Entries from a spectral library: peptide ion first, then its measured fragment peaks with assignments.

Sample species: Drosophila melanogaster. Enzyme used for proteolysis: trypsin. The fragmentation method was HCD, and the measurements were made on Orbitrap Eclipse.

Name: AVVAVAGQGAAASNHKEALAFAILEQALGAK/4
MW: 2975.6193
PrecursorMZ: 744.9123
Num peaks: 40
171.113 74 b_2
179.048 17
185.117 14
225.160 20
242.150 13 int(AVA)
257.125 11 int(AGQ)
266.081 20
270.182 74 b_3
275.172 32 y_3
313.187 11 int(QAL)
313.223 16 a_4
341.218 76 b_4
388.256 13 y_4
412.256 23
440.286 21 b_5
459.292 24 y_5
511.323 14 b_6
587.351 34 y_6
653.828 11
716.393 94 y_7
762.880 24
774.403 10
798.405 21
829.476 100 y_8
847.934 16
922.468 11
942.560 63 y_9
1013.598 48 y_10
1018.037 12 b_22++
1042.070 12
1069.539 16
1077.085 17 y_21++
1140.578 14
1141.117 29 y_23++
1160.663 34 y_11
1211.615 11
1231.704 25 y_12
1233.663 20 y_25++
1269.176 15 y_26++
1524.752 13
Confidence: near certain, 99%

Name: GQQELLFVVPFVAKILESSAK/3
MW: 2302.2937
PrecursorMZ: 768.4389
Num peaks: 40
169.061 12 b_2-NH3
186.087 18 b_2
217.133 5 int(PF-CO)
219.149 8 int(FV-CO)
227.200 73
240.097 7 int(QE-H2O)
245.128 7 int(PF)
247.144 20 int(FV)
258.109 14 int(QE)
261.160 18 int(LF)
297.120 9 b_3-NH3
314.146 8 b_3
344.196 6 int(VPF)
346.212 5 int(FVV)
354.166 6
360.228 19 int(LFV)
371.193 13 int(QEL)
374.244 6 int(LLF)
426.161 5 b_4-NH3
443.188 8 b_4
467.250 6
473.312 6 int(LLFV)
511.250 5
556.272 8 b_5
634.337 7 y_6
645.376 60 y_12++
694.910 21 y_13++
744.444 8 y_14++
747.424 11 y_7
817.978 18 y_15++
874.520 14 y_16++
898.536 5
931.562 6
946.555 14 y_9
1045.624 10 y_10
1192.692 6 y_11
1289.744 100 y_12
1388.812 17 y_13
1487.883 7 y_14
1634.947 5 y_15
Confidence: near certain, 99%